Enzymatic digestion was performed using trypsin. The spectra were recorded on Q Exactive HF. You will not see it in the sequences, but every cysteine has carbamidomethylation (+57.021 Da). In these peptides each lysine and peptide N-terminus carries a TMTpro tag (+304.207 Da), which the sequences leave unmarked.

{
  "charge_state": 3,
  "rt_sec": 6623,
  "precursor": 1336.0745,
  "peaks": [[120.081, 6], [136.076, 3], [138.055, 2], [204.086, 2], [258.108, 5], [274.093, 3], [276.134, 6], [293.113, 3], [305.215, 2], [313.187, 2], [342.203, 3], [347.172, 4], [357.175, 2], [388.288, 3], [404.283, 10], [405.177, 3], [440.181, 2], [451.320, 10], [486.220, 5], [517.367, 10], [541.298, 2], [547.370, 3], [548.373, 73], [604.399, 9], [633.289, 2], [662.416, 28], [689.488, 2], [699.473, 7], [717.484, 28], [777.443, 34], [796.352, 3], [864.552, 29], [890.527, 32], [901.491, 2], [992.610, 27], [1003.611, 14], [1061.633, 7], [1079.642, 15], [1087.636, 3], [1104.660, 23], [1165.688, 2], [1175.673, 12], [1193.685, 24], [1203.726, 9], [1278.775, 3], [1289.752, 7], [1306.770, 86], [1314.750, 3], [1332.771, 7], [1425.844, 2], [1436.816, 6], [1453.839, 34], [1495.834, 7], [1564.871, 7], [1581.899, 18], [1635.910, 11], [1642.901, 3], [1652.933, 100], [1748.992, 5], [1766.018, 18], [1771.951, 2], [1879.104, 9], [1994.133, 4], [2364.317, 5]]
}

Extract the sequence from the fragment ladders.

The 3+ precursor at m/z 1336.0745 corresponds to a neutral mass of 4005.202 Da.

Series: y; read from: C-terminus; start: water plus a proton (19.018):
y1 451.320: +432.302 = K(+304.21)
y2 548.373: +97.053 = P
y3 662.416: +114.043 = N
y4 777.443: +115.027 = D
y5 890.527: +113.084 = L/I
y6 1003.611: +113.084 = L/I
y7 1104.660: +101.049 = T
y8 1203.726: +99.066 = V
y9 1332.771: +129.045 = E
y10 1495.834: +163.063 = Y
y11 1642.901: +147.067 = F
y12 1771.951: +129.050 = E
End of the y ladder to MH+: 2234.26 = a stretch that the mass alone does not identify

Here is the b series, read from the N-terminus and starting from a proton (1.007):
b1 404.283: +403.276 = V with the terminal +304.21
b2 517.367: +113.084 = L/I
b3 604.399: +87.032 = S
b4 717.484: +113.085 = L/I
b5 864.552: +147.068 = F
b6 992.610: +128.058 = Q
b7 1079.642: +87.032 = S
b8 1193.685: +114.043 = N
b9 1306.770: +113.085 = L/I
b10 1453.839: +147.069 = F
b11 1581.899: +128.060 = Q
b12 1652.933: +71.034 = A
b13 1766.018: +113.085 = L/I
b14 1879.104: +113.086 = L/I
b15 1994.133: +115.029 = D
b? 2364.317: +370.184 = a stretch that the mass alone does not identify

Joining the ladders at b 1994.133 and y 1771.951: 241.13 = possibly L/I + Q

Combined: VLSLFQSNLFQALLD<gap 241.13>EFYEVTLLDNPK. These steps give only the mass of each gap. L stands for leucine or isoleucine, which have the same mass.

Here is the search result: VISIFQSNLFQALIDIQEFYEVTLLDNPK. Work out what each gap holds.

- IQ: calculated 241.143, observed 241.13
Whole peptide: calculated 4005.200 Da, measured 4005.202.

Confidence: almost certain
Annotation: 1652.933 = b(12); 1306.770 = b(9); 548.373 = y(2); 777.443 = y(4); 1453.839 = b(10); 890.527 = y(5); 864.552 = b(5); 717.484 = b(4); 662.416 = y(3); 992.610 = b(6); 1193.685 = b(8); 1104.660 = y(7); 1766.018 = b(13); 1581.899 = b(11); 1079.642 = b(7); 1003.611 = y(6); 1175.673 = b(8)-H2O; 1635.910 = b(12)-NH3; 451.320 = y(1); 517.367 = b(2); 404.283 = b(1); 1203.726 = y(8); 604.399 = b(3); 1879.104 = b(14); 1061.633 = b(7)-H2O; 699.473 = b(4)-H2O; 1495.834 = y(10); 1564.871 = b(11)-NH3; 1332.771 = y(9); 1289.752 = b(9)-NH3; 1436.816 = b(10)-NH3; 276.134 = internal FQ; 120.081 = imm. F; 2364.317 = b(18); 258.108 = internal QE; 1748.992 = b(13)-NH3; 486.220 = internal DIQE; 1994.133 = b(15); 347.172 = internal FQA; 405.177 = internal QEF; 1278.775 = a(9); 1642.901 = y(11); 1087.636 = y(7)-NH3; 136.076 = imm. Y; 293.113 = internal YE; 342.203 = internal LID; 1314.750 = y(9)-H2O; 1425.844 = a(10); 305.215 = tag ion; 1165.688 = a(8); 313.187 = internal QAL; 440.181 = internal EFY; 357.175 = internal DIQ; 689.488 = a(4); 1771.951 = y(12)